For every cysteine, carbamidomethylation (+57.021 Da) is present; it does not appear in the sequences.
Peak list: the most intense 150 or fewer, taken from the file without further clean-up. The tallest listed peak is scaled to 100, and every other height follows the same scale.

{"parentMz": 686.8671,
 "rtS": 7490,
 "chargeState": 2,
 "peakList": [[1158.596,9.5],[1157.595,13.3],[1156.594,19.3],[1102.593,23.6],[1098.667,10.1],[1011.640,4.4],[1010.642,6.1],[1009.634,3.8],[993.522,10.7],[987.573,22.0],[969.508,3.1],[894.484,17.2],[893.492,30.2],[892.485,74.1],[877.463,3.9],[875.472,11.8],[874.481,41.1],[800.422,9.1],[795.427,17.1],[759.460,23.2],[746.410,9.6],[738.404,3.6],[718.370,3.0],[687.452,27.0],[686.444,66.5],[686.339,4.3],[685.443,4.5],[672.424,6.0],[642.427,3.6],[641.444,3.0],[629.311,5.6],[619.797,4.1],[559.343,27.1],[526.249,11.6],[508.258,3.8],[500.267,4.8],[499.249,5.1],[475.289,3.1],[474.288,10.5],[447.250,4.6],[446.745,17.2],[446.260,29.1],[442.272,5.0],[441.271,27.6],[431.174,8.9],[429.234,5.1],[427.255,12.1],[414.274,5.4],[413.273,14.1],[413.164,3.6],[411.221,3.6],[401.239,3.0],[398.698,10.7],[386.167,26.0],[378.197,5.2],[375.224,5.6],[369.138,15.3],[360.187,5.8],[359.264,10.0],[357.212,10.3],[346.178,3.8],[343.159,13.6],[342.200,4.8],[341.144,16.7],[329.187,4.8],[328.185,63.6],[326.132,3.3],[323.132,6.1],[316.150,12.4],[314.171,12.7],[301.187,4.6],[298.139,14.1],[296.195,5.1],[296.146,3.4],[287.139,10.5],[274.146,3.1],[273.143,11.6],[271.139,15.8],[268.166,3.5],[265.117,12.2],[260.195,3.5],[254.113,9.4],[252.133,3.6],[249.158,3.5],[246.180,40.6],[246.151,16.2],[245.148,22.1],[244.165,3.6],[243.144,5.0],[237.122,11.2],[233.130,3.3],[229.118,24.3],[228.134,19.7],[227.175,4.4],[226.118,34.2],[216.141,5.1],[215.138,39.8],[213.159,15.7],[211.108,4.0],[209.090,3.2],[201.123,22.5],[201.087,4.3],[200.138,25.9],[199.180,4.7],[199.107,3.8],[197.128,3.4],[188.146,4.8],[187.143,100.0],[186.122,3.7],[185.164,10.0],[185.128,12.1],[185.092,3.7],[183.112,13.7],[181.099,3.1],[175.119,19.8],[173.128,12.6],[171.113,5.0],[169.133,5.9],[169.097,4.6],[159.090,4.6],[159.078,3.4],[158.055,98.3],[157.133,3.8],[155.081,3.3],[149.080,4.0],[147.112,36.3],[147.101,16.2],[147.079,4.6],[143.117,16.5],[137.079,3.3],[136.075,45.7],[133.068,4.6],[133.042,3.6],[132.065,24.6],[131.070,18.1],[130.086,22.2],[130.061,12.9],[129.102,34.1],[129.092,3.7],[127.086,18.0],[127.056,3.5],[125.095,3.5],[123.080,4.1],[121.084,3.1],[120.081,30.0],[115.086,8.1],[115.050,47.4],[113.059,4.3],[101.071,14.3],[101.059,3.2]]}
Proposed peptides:
  (+43.01)-NLDLDSIIAEVK 85%
Elemental formula: C59H101N15O22
Precursor error: -3.6 ppm
Intensity explained: 28%
Bond coverage: 11 of 11
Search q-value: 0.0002
Residues whose order the peaks leave open: none
Identified fragments: 129.102 y1-H2O, 130.061 a1, 130.086 y1-NH3, 147.112 y1, 158.055 b1, 243.144 a2, 246.180 y2, 254.113 b2-NH3, 271.139 b2, 298.139 int(LDS-H2O), 314.171 int(IAE), 316.150 int(LDS), 342.200 int(LDL), 357.212 y3-H2O, 369.138 b3-NH3, 375.224 y3, 386.167 b3, 427.255 int(IIAE), 429.234 y4-NH3, 431.174 int(DLDS), 446.260 y4, 499.249 b4, 559.343 y5, 672.424 y6, 759.460 y7, 874.481 y8, 987.573 y9, 1102.593 y10

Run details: The study covers Mycobacterium tuberculosis and Homo sapiens. Sample details: extract: FASP tryptic digest. Enzyme: trypsin. Fragmentation: HCD; instrument: Q Exactive.